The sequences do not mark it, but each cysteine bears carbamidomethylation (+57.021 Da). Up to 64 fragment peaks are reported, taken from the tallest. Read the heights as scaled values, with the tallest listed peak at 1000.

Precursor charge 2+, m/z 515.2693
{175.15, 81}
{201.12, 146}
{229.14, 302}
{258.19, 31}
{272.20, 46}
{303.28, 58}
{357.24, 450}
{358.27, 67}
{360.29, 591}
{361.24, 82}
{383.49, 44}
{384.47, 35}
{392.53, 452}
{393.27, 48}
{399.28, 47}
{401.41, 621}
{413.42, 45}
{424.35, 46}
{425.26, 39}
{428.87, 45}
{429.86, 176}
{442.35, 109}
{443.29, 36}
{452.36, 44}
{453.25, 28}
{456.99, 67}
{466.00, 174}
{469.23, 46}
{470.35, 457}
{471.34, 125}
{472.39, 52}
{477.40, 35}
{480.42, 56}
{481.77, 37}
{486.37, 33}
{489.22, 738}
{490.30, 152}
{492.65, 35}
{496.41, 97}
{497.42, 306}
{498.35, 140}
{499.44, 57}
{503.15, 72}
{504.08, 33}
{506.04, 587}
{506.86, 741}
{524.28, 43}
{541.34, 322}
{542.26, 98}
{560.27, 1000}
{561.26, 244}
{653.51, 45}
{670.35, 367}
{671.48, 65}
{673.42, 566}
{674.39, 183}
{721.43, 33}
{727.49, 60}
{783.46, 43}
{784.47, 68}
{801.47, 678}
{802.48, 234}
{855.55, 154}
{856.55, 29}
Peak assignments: 175.15 is y1 +R, 303.28 is y2 +Q, 360.29 is y3 +G, 489.22 is y4 +E, 560.27 is y5 +A, 673.42 is y6 +L, 801.47 is y7 +Q, 401.41 is y7^2, 466.00 is y8^2 +E, 229.14 is b2 +VE, 357.24 is b3 +Q, 470.35 is b4 +L, 541.34 is b5 +A, 670.35 is b6 +E, 727.49 is b7 +G, 855.55 is b8 +Q, 783.46 is y7-H2O, 784.47 is y7-NH3, 452.36 is b4-H2O, 524.28 is b5-NH3, 201.12 is a2, 442.35 is a4, 506.04 is precursor-H2O^2, 358.27 is b3+i, 361.24 is y3+i, 471.34 is b4+i, 490.30 is y4+i, 542.26 is b5+i, 561.26 is y5+i, 671.48 is b6+i, 674.39 is y6+i, 802.48 is y7+i, 856.55 is b8+i
Top hit: VEQLAEGQR
Certainty: confident
PTMs: none
Molecular formula: C42H72N14O16
Calculated monoisotopic mass: 1028.5251 Da
Explained intensity: 75%
Bond coverage: 8 of 8
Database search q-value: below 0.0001
Neutral mass: 1028.524 Da
Residues whose order the peaks leave open: none

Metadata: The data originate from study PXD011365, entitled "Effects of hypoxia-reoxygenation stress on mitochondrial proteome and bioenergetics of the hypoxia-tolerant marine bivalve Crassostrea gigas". Sample source (organism): Magallana gigas. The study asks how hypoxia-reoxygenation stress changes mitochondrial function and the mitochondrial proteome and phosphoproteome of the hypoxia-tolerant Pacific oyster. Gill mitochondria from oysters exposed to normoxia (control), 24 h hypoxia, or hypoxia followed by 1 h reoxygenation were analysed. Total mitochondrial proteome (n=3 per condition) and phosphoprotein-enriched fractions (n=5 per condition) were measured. The protease used was trypsin. The fragment scans are low resolution (about ±0.5 m/z).